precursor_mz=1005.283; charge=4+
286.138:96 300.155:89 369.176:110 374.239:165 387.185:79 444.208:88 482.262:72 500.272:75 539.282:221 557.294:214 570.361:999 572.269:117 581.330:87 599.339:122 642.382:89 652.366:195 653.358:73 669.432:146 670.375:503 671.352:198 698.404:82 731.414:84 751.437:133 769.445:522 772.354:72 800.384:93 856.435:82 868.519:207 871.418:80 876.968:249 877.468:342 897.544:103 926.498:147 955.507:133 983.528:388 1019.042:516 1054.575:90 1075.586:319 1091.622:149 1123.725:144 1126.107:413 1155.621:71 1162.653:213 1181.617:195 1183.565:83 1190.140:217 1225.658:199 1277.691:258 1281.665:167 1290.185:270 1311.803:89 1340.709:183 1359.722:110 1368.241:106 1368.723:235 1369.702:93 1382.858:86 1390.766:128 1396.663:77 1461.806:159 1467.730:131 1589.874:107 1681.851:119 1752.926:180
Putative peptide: AVEGSLLVVDATQGVEAQTLANVYQAIDAGHDIVPVLNK
Assignment confidence: 99%
Intensity explained: 79%; Organism: Paracoccus denitrificans; Stretches of unproven order: A1-E3, G4-S5, A21-N22, G30-H31, D32-I33, P35-V36, L37-K39
Assignments:
286.138 96 internal-VEG
300.155 89 b3
369.176 110 ?
374.239 165 y3
387.185 79 internal-EGSL
444.208 88 b5
482.262 72 ?
500.272 75 ?
539.282 221 b6-18
557.294 214 b6
570.361 999 y5
572.269 117 ?
581.330 87 ?
599.339 122 ?
642.382 89 a7
652.366 195 b7-18
653.358 73 ?
669.432 146 y6
670.375 503 b7
671.352 198 ?
698.404 82 ?
731.414 84 y14^2
751.437 133 b8-18
769.445 522 b8
772.354 72 ?
800.384 93 ?
856.435 82 ?
868.519 207 b9
871.418 80 ?
876.968 249 y16^2
877.468 342 y16^2 isotope
897.544 103 y8
926.498 147 y17^2
955.507 133 ?
983.528 388 b10
1019.042 516 y19^2
1054.575 90 b11
1075.586 319 y20^2
1091.622 149 y10
1123.725 144 ?
1126.107 413 y21^2
1155.621 71 b12
1162.653 213 y11
1181.617 195 y22-17^2
1183.565 83 ?
1190.140 217 y22^2
1225.658 199 y23^2
1277.691 258 y12
1281.665 167 y24-17^2
1290.185 270 y24^2
1311.803 89 ?
1340.709 183 b14
1359.722 110 y26-17^2
1368.241 106 y26^2
1368.723 235 ?
1369.702 93 ?
1382.858 86 ?
1390.766 128 y13
1396.663 77 ?
1461.806 159 y14
1467.730 131 ?
1589.874 107 y15
1681.851 119 ?
1752.926 180 y16

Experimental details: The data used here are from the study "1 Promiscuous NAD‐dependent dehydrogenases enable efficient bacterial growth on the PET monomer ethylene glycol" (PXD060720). Sample from Paracoccus denitrificans SD1. Sample details: material: cells. Peptides were produced with trypsin as the protease. Peptides were fragmented with HCD and the spectra were recorded on Orbitrap Exploris 480.